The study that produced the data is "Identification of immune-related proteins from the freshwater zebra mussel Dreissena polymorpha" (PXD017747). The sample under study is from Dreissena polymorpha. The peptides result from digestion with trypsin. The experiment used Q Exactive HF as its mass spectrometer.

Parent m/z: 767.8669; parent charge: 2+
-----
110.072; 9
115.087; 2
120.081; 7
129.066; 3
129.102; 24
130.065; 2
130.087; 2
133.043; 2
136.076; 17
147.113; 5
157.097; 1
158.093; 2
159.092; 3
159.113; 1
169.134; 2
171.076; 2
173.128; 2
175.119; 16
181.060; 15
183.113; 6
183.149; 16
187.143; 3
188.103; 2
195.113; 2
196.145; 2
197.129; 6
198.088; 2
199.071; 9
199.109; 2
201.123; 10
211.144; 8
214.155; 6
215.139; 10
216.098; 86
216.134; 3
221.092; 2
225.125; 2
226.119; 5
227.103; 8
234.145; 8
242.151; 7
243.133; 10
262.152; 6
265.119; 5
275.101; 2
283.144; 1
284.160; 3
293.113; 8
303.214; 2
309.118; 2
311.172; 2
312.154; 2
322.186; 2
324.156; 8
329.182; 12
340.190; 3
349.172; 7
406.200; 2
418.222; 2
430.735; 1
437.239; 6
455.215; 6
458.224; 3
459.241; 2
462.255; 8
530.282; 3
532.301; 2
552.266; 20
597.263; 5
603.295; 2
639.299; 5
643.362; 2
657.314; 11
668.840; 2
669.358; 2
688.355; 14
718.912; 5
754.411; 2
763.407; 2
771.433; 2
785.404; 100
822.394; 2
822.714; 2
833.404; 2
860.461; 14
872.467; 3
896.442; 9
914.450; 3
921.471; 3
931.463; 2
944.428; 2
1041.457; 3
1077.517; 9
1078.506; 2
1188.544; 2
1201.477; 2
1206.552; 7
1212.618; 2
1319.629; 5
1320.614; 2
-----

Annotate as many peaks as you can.
| m/z | ion |
|---|---|
| 147.113 | y1 +K |
| 234.145 | y2 +S |
| 349.172 | y3 +D |
| 462.255 | y4 +I |
| 688.355 | y6 +PE |
| 785.404 | y7 +P |
| 914.450 | y8 +E |
| 1077.517 | y9 +Y |
| 1206.552 | y10 +E |
| 1319.629 | y11 +I |
| 216.098 | b2 +SQ |
| 329.182 | b3 +I |
| 458.224 | b4 +E |
| 944.428 | b8 |
| 129.102 | y1-H2O |
| 130.087 | y1-NH3 |
| 216.134 | y2-H2O |
| 896.442 | y8-H2O |
| 1188.544 | y10-H2O |
| 198.088 | b2-H2O |
| 199.071 | b2-NH3 |
| 311.172 | b3-H2O |
| 312.154 | b3-NH3 |
| 188.103 | a2 |
| 195.113 | PP internal |
| 199.109 | EP-CO internal |
| 214.155 | QI-CO internal |
| 215.139 | IE-CO internal |
| 225.125 | IE-H2O internal |
| 227.103 | EP internal |
| 242.151 | QI internal |
| 243.133 | IE internal |
| 265.119 | EY-CO internal |
| 275.101 | EY-H2O internal |
| 293.113 | EY internal |
| 324.156 | EPP internal |
| 406.200 | IEY internal |
| 437.239 | PPEI internal |
| 455.215 | PEID internal |
| 552.266 | PPEID internal |
| 639.299 | PPEIDS internal |
| 136.076 | immonium Y |

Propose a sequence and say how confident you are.
#1 SQIEYEPPEIDSK: very high

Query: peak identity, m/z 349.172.
Peak m/z 349.172 -> y3: the last 3 residues (DSK), charge 1+.

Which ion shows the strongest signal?
m/z 785.404 corresponds to y7, i.e. the last 7 residues (PPEIDSK), charge 1+.

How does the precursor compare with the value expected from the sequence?
The theoretical value, m/z 767.8672, yields a relative error of -0.4 ppm.

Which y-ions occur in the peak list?
y1, y2, y3, y4, y6, y7, y8, y9, y10 and y11.